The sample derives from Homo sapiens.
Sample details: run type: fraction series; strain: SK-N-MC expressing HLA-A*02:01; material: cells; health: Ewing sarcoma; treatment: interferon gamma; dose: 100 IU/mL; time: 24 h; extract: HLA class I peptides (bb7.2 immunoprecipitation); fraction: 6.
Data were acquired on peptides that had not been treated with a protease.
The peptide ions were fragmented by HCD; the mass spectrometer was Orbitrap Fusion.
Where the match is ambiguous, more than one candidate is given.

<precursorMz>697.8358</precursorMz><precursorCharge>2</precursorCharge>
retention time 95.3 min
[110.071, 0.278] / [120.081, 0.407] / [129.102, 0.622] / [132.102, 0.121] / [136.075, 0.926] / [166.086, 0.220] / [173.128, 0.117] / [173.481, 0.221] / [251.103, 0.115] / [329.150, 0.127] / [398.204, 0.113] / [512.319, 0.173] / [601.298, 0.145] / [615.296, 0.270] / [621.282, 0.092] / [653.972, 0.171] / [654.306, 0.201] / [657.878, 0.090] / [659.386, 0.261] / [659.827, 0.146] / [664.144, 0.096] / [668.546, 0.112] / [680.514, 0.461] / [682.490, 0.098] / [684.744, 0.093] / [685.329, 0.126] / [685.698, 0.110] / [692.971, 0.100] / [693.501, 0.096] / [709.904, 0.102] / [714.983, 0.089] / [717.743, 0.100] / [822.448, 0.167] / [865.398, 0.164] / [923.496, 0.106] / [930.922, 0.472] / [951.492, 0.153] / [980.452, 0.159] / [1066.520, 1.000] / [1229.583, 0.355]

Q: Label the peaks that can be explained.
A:
  166.086 y1+ +F
  329.150 y2+ +Y
  512.319 b4+
  659.386 b5+ +F
  822.448 b6+ +Y
  951.492 b7+ +E
  1066.520 b8+ +D
  1229.583 b9+ +Y
  615.296 b9++
  923.496 a7+
  120.081 imm F
  136.075 imm Y

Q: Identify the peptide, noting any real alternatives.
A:
  RLIEFYEDYF (0.99)

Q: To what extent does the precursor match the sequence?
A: The error is +1.2 ppm relative to the theoretical m/z of 697.8350.

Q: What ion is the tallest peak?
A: m/z 1066.520: b8+, the first 8 residues (RLIEFYED), charge 1+.

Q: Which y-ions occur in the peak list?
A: y1 and y2.